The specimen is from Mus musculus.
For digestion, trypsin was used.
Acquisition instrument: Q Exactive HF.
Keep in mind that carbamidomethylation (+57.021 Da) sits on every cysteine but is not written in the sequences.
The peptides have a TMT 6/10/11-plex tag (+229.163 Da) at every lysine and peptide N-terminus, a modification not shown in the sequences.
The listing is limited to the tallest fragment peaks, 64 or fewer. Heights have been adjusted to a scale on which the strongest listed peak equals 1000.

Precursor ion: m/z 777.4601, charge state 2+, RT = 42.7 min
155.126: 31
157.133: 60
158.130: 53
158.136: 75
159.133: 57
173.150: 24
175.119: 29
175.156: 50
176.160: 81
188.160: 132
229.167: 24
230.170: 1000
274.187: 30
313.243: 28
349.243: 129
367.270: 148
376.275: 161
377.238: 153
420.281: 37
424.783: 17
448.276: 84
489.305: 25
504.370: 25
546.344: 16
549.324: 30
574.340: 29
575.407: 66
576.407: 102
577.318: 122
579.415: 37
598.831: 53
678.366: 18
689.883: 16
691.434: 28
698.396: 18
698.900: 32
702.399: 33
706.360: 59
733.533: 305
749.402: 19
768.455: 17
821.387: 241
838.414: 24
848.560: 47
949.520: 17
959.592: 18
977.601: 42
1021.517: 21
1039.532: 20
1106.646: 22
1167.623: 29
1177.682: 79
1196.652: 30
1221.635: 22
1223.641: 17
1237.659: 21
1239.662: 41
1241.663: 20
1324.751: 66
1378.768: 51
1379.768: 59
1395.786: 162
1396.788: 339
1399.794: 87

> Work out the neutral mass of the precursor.
Neutral mass = 2 × (m/z − 1.00728) = 1552.906 Da.

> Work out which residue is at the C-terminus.
Lysine, written K.

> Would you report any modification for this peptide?
No, none.

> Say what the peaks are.
376.275 y1 +K | 733.533 y2 +K | 848.560 y3 +D | 977.601 y4 +E | 489.305 y4^2+ | 1106.646 y5 +E | 1177.682 y6 +A | 377.238 b1 +F | 448.276 b2 +A | 577.318 b3 +E | 706.360 b4 +E | 821.387 b5 +D | 959.592 y4-H2O | 349.243 a1 | 420.281 a2 | 549.324 a3 | 678.366 a4 | 768.455 parent-H2O^2+ | 230.170 intact tag

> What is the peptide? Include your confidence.
FAEEDKK (firm)

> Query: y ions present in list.
y1, y2, y3, y4, y5 and y6.